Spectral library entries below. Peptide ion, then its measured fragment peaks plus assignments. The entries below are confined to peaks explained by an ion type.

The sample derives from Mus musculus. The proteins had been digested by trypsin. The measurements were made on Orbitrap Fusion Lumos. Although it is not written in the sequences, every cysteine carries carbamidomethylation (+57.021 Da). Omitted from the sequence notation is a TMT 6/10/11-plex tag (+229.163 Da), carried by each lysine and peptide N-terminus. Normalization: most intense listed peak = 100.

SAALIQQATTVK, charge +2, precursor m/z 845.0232
1196.679 : 4 <b10-H2O>; 1012.600 : 7 <b8>; 1004.593 : 11 <y7>; 987.567 : 5 <y7-NH3>; 941.564 : 10 <b7>;
876.537 : 6 <y6>; 813.505 : 23 <b6>; 748.479 : 12 <y5>; 685.446 : 42 <b5>; 677.438 : 13 <y4>;
576.393 : 20 <y3>; 572.361 : 90 <b4>; 544.368 : 12 <a4>; 475.345 : 19 <y2>; 459.277 : 96 <b3>;
431.282 : 19 <a3>; 388.240 : 39 <b2>; 376.277 : 66 <y1>; 370.228 : 4 <b2-H2O>; 370.207 : 4 <int. IQQ>;
360.245 : 15 <a2>; 328.163 : 4 <int. QQA>; 317.203 : 28 <b1>; 289.208 : 11 <a1>; 242.151 : 5 <int. IQ>;
230.171 : 100 <cleaved tag>
Match confidence: firm, 99%

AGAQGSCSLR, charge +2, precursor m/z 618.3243
948.442 : 13 <b8>; 935.437 : 22 <y9>; 920.446 : 12 <a8>; 861.410 : 11 <b7>; 833.415 : 8 <a7>;
701.380 : 16 <b6>; 683.369 : 7 <b6-H2O>; 679.325 : 6 <y6>; 614.347 : 14 <b5>; 609.813 : 8 <precursor-NH3++>;
597.315 : 8 <b5-NH3>; 557.326 : 17 <b4>; 529.332 : 8 <a4>; 429.267 : 15 <b3>; 401.273 : 13 <a3>;
375.237 : 8 <y3>; 358.229 : 12 <b2>; 358.210 : 6 <y3-NH3>; 301.208 : 11 <b1>; 288.204 : 9 <y2>;
273.213 : 15 <a1>; 230.171 : 100 <cleaved tag>; 175.119 : 85 <y1>; 158.093 : 19 <y1-NH3>; 133.043 : 10 <immonium C(cam)>
Match confidence: firm, 99%